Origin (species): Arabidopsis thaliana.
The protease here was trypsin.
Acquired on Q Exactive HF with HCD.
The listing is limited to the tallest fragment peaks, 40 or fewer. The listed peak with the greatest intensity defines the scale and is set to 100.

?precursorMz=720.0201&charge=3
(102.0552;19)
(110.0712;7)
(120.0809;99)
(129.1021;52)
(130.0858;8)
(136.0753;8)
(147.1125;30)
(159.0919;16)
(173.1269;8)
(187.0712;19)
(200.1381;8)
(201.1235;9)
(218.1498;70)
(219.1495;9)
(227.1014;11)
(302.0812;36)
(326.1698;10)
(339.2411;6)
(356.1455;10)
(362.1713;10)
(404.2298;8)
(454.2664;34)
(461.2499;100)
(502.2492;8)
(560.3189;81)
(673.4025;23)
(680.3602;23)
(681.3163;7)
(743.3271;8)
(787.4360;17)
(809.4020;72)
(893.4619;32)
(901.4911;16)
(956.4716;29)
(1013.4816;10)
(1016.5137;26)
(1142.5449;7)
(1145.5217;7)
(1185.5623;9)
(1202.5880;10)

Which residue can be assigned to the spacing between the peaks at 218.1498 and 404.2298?
The gap comes to 186.0800. The residue that fits is tryptophan (W), residue mass 186.0793.

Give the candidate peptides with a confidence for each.
KPIDPEEFGEDNNLVGWAK (confidence 99%)

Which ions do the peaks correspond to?
461.2499: y4
120.0809: immonium F
560.3189: y5
809.4020: b7
218.1498: y2
129.1021: y1-H2O
454.2664: b4
147.1125: y1
956.4716: b8
1016.5137: y9
673.4025: y6
680.3602: b6
102.0552: immonium E
187.0712: int. GE
901.4911: y8
159.0919: immonium W
227.1014: int. PE
326.1698: int. PID
356.1455: int. PEE
1202.5880: y11
201.1235: y2-NH3
1185.5623: y11-NH3
404.2298: y3
130.0858: y1-NH3
743.3271: b13^2+
200.1381: y2-H2O
1142.5449: b10
339.2411: b3

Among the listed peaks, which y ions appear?
y1, y2, y3, y4, y5, y6, y8, y9 and y11.

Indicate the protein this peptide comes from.
Receptor-like protein kinase BRI1-like 3 (BRL3, Q9LJF3), residues 1060 to 1078; the same sequence is also encoded elsewhere (other genes: 3).

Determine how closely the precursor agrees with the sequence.
Referenced to the computed m/z of 720.0199, the error is +0.3 ppm.